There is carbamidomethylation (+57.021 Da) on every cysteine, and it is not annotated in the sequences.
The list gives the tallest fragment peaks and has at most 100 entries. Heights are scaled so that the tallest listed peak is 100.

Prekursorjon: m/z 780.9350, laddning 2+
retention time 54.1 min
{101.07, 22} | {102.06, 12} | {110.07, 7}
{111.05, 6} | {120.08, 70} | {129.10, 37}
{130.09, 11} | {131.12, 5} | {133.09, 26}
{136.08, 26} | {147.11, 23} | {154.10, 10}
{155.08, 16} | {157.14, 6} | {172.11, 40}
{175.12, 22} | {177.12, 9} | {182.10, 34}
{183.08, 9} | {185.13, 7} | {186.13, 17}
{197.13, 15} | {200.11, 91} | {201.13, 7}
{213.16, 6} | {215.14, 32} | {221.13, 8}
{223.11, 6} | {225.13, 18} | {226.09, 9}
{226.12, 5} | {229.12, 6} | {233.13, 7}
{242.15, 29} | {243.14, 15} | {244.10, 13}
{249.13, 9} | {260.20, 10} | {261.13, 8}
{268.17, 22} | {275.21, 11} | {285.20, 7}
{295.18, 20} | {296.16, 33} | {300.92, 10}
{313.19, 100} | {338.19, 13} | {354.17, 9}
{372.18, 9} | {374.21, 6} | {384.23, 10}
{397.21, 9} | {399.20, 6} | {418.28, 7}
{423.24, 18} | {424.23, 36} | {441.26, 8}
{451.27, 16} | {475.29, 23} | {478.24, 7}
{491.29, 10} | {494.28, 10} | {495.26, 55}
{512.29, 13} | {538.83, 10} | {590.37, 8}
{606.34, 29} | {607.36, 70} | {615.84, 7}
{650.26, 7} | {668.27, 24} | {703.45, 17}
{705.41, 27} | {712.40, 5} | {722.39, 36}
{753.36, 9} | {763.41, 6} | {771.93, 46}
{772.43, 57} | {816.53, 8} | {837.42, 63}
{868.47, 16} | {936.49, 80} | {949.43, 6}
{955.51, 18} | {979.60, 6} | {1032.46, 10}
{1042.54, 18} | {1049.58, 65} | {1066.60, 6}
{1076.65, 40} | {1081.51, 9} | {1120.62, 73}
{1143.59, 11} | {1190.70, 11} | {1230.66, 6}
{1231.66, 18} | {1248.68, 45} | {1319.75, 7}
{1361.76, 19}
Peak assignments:
y1 +R	175.12
y2 +Y	338.19
y3 +L	451.27
y5 +GV	607.36
y6 +D	722.39
y7 +D	837.42
y8 +V	936.49
y9 +L	1049.58
y10 +A	1120.62
y11 +Q	1248.68
y12 +I	1361.76
b2 +QA	200.11
b3 +I	313.19
b5 +QA	512.29
y11-H2O	1230.66
y11-NH3	1231.66
y11-H2O²⁺	615.84
b2-H2O	182.10
b2-NH3	183.08
b3-H2O	295.18
b3-NH3	296.16
b4-H2O	423.24
b4-NH3	424.23
b5-H2O	494.28
b5-NH3	495.26
a1	101.07
a2	172.11
a3	285.20
prec-H2O²⁺	771.93
int AI-CO	157.14
int AI	185.13
int LV	213.16
int IQ	242.15
int AIQA	384.23
immonium Y	136.08
prec-H2O²⁺ iso1	772.43
Possible peptides:
1. QAIQALVDDGVLYR, 0.99
Matched intensity: 58% | Source protein: GntR family transcriptional regulator (BTBSAS_10168, A0A1D2KX73) | Location: 52-65 | Taxon: Brochothrix thermosphacta | Observed mass: 1559.855 Da | Order taken from the database: Q1-A2, G10-V11

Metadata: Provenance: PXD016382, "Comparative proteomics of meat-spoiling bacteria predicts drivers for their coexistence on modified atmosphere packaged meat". Experimental condition: material: bacterial cells; medium: meat simulation medium; time: exponential growth phase. Enzyme used for proteolysis: trypsin. The mass spectrometer used was Q Exactive HF-X, with HCD as the fragmentation method.